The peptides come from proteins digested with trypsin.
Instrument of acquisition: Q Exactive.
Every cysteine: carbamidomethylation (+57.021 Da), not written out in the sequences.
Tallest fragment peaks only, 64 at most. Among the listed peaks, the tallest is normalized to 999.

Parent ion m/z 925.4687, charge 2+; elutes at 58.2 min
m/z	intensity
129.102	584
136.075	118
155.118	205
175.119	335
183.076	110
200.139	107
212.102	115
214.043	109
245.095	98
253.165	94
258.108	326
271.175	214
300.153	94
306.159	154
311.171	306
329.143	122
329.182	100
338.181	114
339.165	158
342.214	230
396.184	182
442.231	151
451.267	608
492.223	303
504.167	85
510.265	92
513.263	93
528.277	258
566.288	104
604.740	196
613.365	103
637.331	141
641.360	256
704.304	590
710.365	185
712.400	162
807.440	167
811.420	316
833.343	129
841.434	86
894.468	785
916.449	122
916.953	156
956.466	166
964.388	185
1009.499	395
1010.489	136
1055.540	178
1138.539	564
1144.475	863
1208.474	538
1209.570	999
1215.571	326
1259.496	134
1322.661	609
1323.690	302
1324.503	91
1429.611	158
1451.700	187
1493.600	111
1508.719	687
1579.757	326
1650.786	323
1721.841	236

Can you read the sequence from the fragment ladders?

For the precursor at m/z 925.4687 in charge state 2+, the neutral mass is 1848.923 Da.

y ladder from the C-terminus, baseline water + proton = 19.018:
y1 175.119: +156.101 = R
y2 338.181: +163.062 = Y
y3 451.267: +113.086 = L/I
y4 566.288: +115.021 = D
y5 637.331: +71.043 = A
y7 807.440: +170.109 = perhaps A + V, or G + L/I (order unknown)
y8 894.468: +87.028 = S
y9 1009.499: +115.031 = D
y10 1138.539: +129.040 = E
y11 1209.570: +71.031 = A
y12 1322.661: +113.091 = L/I
y13 1451.700: +129.039 = E
y14 1508.719: +57.019 = G
y15 1579.757: +71.038 = A
y16 1650.786: +71.029 = A
y17 1721.841: +71.055 = A
From the final y ion to the full peptide (MH+): 128.09 = K

b-ion series, N-terminus onward, starting at 1.007 (a proton):
b2 200.139: +199.132 = perhaps A + K (order unknown)
b3 271.175: +71.036 = A
b4 342.214: +71.039 = A
b(n) 528.277: +186.063 = perhaps W, or A + D, or E + G (order unknown)
b(n) 641.360: +113.083 = L/I
b(n) 712.400: +71.040 = A
b(n) 841.434: +129.034 = E
b(n) 956.466: +115.032 = D

So far the sequence reads KAAAGELAEDS<170.109>ADLYR, with masses in place of the unread parts. L stands for leucine or isoleucine, which have the same mass.

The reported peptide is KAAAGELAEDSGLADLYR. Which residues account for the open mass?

GL accounts for the 170.109 gap (calc. 170.106).
Its calculated mass is 1848.922 Da, and the precursor gives 1848.923.

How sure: 99%
Annotated peaks: y11 1209.570, y8 894.468, y14 1508.719, y12 1322.661, y3 451.267, y10 1138.539, y9 1009.499, y1 175.119, internal-AGE 258.108, y15 1579.757, y16 1650.786, b6 528.277, b7 641.360, y17 1721.841, b4 342.214, b3 271.175, y13 1451.700, y7 807.440, b10 956.466, b8 712.400, precursor-NH3 2+ 916.953, y5 637.331, precursor-H2O 2+ 916.449, internal-AAGE 329.143, immonium Y 136.075, y2 338.181, b2 200.139, y4 566.288, a7 613.365, internal-SGLA 329.182, b3-H2O 253.165, internal-GEL 300.153, b6-H2O 510.265, b9 841.434